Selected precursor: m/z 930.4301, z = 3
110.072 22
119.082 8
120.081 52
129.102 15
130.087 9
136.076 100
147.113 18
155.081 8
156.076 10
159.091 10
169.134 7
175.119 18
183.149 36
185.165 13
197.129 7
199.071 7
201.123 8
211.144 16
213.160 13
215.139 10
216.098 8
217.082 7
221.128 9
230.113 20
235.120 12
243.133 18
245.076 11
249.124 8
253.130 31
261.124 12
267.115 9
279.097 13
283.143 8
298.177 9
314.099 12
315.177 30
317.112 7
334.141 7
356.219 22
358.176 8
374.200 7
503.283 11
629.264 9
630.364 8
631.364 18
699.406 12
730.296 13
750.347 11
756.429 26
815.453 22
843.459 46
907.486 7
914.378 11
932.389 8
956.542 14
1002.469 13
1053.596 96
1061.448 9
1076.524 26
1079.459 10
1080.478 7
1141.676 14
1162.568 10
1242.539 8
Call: FQHGMETTFYDESYPLSGPVENLK, probability 90%
Modified residues: none
Monoisotopic mass: 2788.2690 Da
Mass error: -0.2 ppm
Bonds covered: 11 of 23
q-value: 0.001
Source protein: SFRICE_004991 (LOC118265902, A0A2H1V3B1)
Order not fixed by the main ion series: F1-E6, D11-Y14, P19-V20, E21-L23
Fragment annotation:
136.076	Imm-Y
1053.596	y10
120.081	Imm-F
843.459	y8
183.149	int PL-28
756.429	y7
110.072	Imm-H
147.113	y1
211.144	int PL
129.102	y1-18
956.542	y9
279.097	int YD
730.296	b6
699.406	y6
261.124	int YP
503.283	y4
245.076	int DE
914.378	b8-18
1079.459	b9
298.177	int PLS
130.087	y1-17
1061.448	b9-18
221.128	int TF-28
201.123	int LS
932.389	b8
155.081	int GP
1242.539	b10
249.124	int TF
217.082	int ES
169.134	int PV-28
199.071	int ES-18
197.129	int PV

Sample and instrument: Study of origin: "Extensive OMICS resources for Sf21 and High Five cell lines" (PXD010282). Species in the dataset: Spodoptera frugiperda and Trichoplusia ni. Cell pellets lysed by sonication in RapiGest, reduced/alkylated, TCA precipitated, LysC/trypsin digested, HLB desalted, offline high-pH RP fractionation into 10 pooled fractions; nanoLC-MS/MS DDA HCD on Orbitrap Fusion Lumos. Cleavage enzyme: trypsin. Fragment m/z values are singly charged equivalents where a charge could be assigned, and as recorded otherwise.